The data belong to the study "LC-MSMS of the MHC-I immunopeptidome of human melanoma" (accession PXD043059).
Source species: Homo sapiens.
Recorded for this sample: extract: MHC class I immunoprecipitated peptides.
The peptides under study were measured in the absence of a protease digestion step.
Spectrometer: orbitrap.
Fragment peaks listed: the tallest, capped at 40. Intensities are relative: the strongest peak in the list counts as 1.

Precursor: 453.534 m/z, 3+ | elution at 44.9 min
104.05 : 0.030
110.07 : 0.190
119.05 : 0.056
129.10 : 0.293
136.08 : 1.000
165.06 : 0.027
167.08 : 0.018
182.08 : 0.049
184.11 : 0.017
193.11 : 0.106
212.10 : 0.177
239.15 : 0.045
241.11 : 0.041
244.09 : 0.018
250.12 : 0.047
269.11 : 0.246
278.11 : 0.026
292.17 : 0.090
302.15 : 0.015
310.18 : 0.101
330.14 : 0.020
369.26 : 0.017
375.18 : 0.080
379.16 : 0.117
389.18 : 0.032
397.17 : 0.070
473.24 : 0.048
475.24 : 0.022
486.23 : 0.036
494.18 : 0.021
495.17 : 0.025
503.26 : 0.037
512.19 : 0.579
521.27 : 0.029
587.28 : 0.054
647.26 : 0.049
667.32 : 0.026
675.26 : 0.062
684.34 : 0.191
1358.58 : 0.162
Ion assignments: 182.08: y1 +Y, 310.18: y2 +K, 473.24: y3 +Y, 587.28: y4 +N, 684.34: y5 +P, 269.11: b2 +HM, 397.17: b3 +Q, 512.19: b4 +D, 675.26: b5 +Y, 292.17: y2-18, 667.32: y5-17, 379.16: b3-18, 494.18: b4-18, 495.17: b4-17, 241.11: a2, 647.26: a5, 1358.58: precursor, 184.11: internal-PN-28, 212.10: internal-PN, 244.09: internal-QD, 250.12: internal-NY-28, 278.11: internal-NY, 503.26: internal-PNYK, 104.05: immonium M, 110.07: immonium H, 136.08: immonium Y
Candidates, best first:
  HMQDYPNYKY (99%)
Modified residues: none; Theoretical neutral mass: 1357.5761 Da; Share of listed intensity explained: 81%; Bond coverage: 8 of 9; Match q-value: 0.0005; Species: Homo sapiens; Precursor neutral mass: 1357.580 Da